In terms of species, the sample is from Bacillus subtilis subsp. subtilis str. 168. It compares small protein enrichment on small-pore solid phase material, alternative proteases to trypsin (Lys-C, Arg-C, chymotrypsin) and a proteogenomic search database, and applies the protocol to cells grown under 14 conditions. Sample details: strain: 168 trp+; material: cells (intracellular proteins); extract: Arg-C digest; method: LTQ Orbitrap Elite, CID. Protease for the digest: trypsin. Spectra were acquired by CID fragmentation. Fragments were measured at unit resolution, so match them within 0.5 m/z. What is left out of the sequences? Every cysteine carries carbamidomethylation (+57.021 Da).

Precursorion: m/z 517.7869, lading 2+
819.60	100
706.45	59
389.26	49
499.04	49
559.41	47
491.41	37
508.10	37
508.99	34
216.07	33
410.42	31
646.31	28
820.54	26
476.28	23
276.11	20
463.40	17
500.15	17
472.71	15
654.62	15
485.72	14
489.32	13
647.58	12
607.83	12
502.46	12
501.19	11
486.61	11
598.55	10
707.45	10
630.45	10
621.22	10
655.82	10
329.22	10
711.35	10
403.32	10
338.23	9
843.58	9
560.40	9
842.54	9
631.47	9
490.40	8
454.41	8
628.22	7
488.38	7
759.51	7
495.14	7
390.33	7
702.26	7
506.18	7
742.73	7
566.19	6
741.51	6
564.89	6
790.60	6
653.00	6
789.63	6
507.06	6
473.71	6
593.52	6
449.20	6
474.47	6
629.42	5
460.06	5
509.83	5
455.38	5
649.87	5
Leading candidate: SQLM[Oxidation]GIITR, 99%
Formula: C43H79N13O14S | Calculated monoisotopic mass: 1033.5590 Da | Explained intensity: 50% | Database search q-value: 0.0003 | Protein match: Uncharacterized protein YkuJ (ykuJ, O34588) | Organism: Bacillus subtilis | Precursor neutral mass: 1033.559 Da
Peak assignments: 216.07 [b2], 276.11 [y2], 329.22 [b3], 389.26 [y3], 390.33 [y3 isotope], 410.42 [y7²⁺], 476.28 [b4], 502.46 [y4], 559.41 [y5], 560.40 [y5 isotope], 628.22 [b6-H2O], 646.31 [b6], 706.45 [y6], 707.45 [y6 isotope], 741.51 [b7-H2O], 759.51 [b7], 819.60 [y7], 820.54 [y7 isotope], 842.54 [b8-H2O], 843.58 [b8-NH3]